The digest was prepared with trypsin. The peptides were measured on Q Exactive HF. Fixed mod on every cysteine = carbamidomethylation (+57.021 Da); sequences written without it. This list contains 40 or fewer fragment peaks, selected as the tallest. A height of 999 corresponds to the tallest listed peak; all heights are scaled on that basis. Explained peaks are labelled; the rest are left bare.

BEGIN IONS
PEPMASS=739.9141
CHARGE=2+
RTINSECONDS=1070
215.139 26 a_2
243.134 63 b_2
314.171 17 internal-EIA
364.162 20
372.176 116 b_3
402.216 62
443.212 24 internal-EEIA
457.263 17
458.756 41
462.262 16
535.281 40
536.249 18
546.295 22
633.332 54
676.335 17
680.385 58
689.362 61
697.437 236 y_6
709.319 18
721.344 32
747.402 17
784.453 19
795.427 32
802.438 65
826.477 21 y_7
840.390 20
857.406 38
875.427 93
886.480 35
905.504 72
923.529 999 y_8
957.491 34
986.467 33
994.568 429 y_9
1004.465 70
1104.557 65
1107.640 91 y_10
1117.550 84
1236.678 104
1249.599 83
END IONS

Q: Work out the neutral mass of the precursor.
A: Neutral mass: 1477.814 Da; formula: (m/z − 1.00728) × 2.

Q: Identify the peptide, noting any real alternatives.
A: LEEIAPEPSLRPK [0.99]

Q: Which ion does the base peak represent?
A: The signal at m/z 923.529 is annotated y_8: the last 8 residues (PEPSLRPK), charge 1+.

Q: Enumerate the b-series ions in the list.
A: b2 and b3.

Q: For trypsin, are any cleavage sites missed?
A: No site was missed.